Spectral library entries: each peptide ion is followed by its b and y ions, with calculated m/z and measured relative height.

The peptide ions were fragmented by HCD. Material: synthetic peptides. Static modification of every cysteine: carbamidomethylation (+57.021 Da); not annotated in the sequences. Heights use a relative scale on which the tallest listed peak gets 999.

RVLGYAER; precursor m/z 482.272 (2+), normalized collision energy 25
175.119 999 y1
256.177 20 b2
304.162 13 y2
369.261 39 b3
375.199 15 y3
426.282 20 b4
538.262 15 y4
589.346 93 b5
595.283 43 y5
660.383 123 b6
708.367 75 y6
789.425 797 b7
807.436 197 y7

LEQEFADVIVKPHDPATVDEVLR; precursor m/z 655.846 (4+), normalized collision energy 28
175.119 64 y1
243.134 893 b2
288.203 52 y2
316.174 23 y5 2+
365.708 33 y6 2+
371.193 157 b3
387.271 84 y3
416.232 33 y7 2+
500.277 444 y9 2+
516.314 163 y4
541.279 49 b14 3+
557.791 35 y10 2+
563.649 33 y15 3+
573.630 13 b15 3+
596.672 74 y16 3+
597.309 85 b16 3+
626.320 96 y11 2+
630.991 34 b17 3+
631.341 500 y5
635.014 74 y17 3+
658.693 121 y18 3+
674.846 233 y12 2+
707.716 270 y19 3+
718.341 34 b6
730.409 262 y6
738.894 202 y13 2+
750.730 308 y20 3+
788.428 999 y14 2+
793.417 835 y21 3+
811.415 134 b14 2+
831.457 427 y7
836.431 283 y22 3+
844.970 371 y15 2+
894.504 119 y16 2+
902.494 89 y8
932.436 88 b8
945.983 28 b17 2+
952.018 135 y17 2+
987.536 127 y18 2+
999.547 274 y9
1045.520 26 b9
1061.071 115 y19 2+
1114.574 40 y10
1125.592 30 y20 2+
1348.686 55 y12

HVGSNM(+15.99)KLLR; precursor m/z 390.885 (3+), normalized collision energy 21
175.119 210 y1
237.135 420 b2
265.195 30 y4 2+
288.203 205 y2
321.637 100 b6 2+
338.712 62 y5 2+
401.287 663 y3
467.761 999 y8 2+
495.231 275 b5
498.768 61 b9 2+
517.295 848 y9 2+
529.382 291 y4
642.266 127 b6

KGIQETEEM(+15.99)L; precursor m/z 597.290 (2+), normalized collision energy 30
132.102 232 y1
186.124 51 b2
279.137 578 y2
299.208 143 b3
329.182 16 b6 2+
393.703 34 b7 2+
408.180 86 y3
427.266 151 b4
458.225 138 b8 2+
531.742 115 b9 2+
537.222 10 y4
638.270 33 y5
657.357 238 b6
767.313 11 y6
786.399 538 b7
915.442 999 b8
1062.477 299 b9

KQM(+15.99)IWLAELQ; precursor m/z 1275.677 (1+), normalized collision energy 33
147.076 330 y1
257.161 170 b2
260.160 259 y2
404.196 459 b3
517.280 785 b4
573.324 98 y5
703.360 999 b5
759.404 276 y6
816.444 989 b6
887.481 832 b7
1016.523 774 b8
1129.607 650 b9

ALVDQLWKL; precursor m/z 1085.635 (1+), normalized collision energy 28
185.128 73 b2
260.197 138 y2
284.197 57 b3
399.224 79 b4
446.276 283 y3
527.282 501 b5
559.360 160 y4
640.366 999 b6
687.419 242 y5
802.446 169 y6
826.446 556 b7
901.514 83 y7
954.541 101 b8

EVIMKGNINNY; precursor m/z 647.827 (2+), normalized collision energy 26
182.081 999 y1
229.118 416 b2
296.124 325 y2
342.202 139 b3
410.167 97 y3
473.243 94 b4
557.290 610 b10 2+
772.402 136 b7
822.410 390 y7
885.486 222 b8
953.451 368 y8
999.529 302 b9
1066.535 514 y9
1113.572 273 b10

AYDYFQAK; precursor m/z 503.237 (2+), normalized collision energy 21
147.113 17 y1
218.150 25 y2
235.108 336 b2
328.674 2 y5 2+
346.208 29 y3
350.135 147 b3
386.187 6 y6 2+
467.719 115 y7 2+
493.277 116 y4
513.198 13 b4
656.340 195 y5
660.266 6 b5
771.367 999 y6
788.325 5 b6
859.362 6 b7
934.430 49 y7

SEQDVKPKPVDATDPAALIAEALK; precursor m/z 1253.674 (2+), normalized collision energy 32
147.113 81 y1
217.082 159 b2
260.197 104 y2
331.234 234 y3
345.140 189 b3
460.167 948 b4
460.277 206 y4
531.314 339 y5
559.236 656 b5
644.398 183 y6
687.331 65 b6
755.873 77 b14 2+
757.482 130 y7
784.384 73 b7
797.938 57 y16 2+
828.519 64 y8
839.918 45 b16 2+
875.436 269 b17 2+
910.512 82 y18 2+
912.479 203 b8
931.978 320 b18 2+
974.559 301 y19 2+
988.520 161 b19 2+
996.609 999 y10
1024.094 323 y20 2+
1081.607 34 y21 2+
1088.560 156 b21 2+
1108.600 103 b10
1111.636 76 y11
1124.079 120 b22 2+
1145.636 52 y22 2+
1180.621 72 b23 2+
1212.683 46 y12
1223.627 251 b11
1283.721 243 y13
1294.664 52 b12
1395.711 44 b13
1398.747 68 y14
1510.738 477 b14
1594.869 363 y16
1678.828 43 b16
1749.865 56 b17
1820.016 465 y18
1862.949 37 b18

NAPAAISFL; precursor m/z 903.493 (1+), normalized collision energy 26
186.087 29 b2
279.170 43 y2
283.140 65 b3
354.177 119 b4
366.202 34 y3
425.214 712 b5
479.286 49 y4
538.298 808 b6
550.324 59 y5
621.361 3 y6
625.330 282 b7
718.413 999 y7
772.399 196 b8
789.451 56 y8